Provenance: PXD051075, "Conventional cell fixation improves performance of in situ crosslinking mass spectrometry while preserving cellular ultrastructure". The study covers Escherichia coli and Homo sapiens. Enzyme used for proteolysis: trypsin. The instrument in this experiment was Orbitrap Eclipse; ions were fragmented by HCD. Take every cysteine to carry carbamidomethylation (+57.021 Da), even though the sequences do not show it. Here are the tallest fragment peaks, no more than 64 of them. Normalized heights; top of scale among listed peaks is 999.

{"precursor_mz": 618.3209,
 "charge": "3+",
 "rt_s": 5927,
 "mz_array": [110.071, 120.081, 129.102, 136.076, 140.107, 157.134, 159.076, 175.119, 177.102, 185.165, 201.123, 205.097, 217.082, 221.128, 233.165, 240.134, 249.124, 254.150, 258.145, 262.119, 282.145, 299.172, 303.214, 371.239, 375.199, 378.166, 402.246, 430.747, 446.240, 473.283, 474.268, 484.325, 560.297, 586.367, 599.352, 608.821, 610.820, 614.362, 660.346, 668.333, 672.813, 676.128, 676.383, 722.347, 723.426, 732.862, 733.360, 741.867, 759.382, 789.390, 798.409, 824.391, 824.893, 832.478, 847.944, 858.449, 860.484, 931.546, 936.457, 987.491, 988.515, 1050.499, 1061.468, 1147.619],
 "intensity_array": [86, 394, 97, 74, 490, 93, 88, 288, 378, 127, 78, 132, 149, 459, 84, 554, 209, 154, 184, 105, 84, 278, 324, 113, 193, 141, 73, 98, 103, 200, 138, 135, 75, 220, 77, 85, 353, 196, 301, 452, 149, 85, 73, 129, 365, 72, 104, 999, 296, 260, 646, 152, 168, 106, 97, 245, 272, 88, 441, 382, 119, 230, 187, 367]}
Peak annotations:
110.071,imm(H)
120.081,imm(F)
159.076,b2+
175.119,y1+
217.082,int(DT)
240.134,b3-H2O+
258.145,b3+
299.172,int(ALN)
402.246,y3+
430.747,y7++
473.283,y4+
560.297,y9++
586.367,y5+
610.820,y10++
668.333,y11++
723.426,y6+
732.862,y12-H2O++
733.360,y12-NH3++
741.867,y12++
798.409,y13++
847.944,y14++
860.484,y7+
Sequence: ASVLFDTMQHHLALNR, probability 0.99
Modified residues: none
Precursor error: -0.3 ppm
Bond coverage: 12 of 15
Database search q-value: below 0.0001
Protein match: Microtubule-associated protein 1B (MAP1B, P46821)
Protein positions: 1834-1849
Neutral mass: 1851.941 Da
Order not shown by the fragments: A1-S2, M8-Q9, L14-N15
Probably mixed in: TFEVCDLPVR [z=2] - b2+ 249.124, y3+ 371.239, b3+ 378.166, y4+ 484.325, y5+ 599.352, y6+ 759.382, y7+ 858.449, y8+ 987.491